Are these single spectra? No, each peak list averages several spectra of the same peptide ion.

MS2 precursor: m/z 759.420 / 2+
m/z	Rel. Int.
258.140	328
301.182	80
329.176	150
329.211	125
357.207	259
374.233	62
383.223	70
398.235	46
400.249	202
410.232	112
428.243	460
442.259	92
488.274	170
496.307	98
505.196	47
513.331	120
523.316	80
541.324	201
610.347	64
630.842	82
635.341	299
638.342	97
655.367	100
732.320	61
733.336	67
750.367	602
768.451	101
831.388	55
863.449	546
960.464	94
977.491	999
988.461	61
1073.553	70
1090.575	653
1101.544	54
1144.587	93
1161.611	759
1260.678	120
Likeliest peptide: SGLVALNLDFNQVK - confident
Modified residues: none | Molecular formula: C68H112N18O21 | Intensity explained: 90% | Residues whose order the peaks leave open: S1-L3, Q12-K14
Fragment assignments:
977.491 → y8
1161.611 → y10
1090.575 → y9
750.367 → y6
863.449 → y7
428.243 → b5
258.140 → b3
635.341 → y5
357.207 → b4
400.249 → a5
541.324 → b6
488.274 → y4
329.211 → a4
513.331 → a6
1260.678 → y11
410.232 → b5-18
768.451 → b8
655.367 → b7
638.342 → b7-17
960.464 → y8-17
1144.587 → b11
630.842 → y11^2
523.316 → b6-18
1073.553 → y9-17
733.336 → y6-17
374.233 → y3
505.196 → int DFNQ
398.235 → int VALN

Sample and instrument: Sample source (organism): Zea mays. Note that fragmentation was by CID.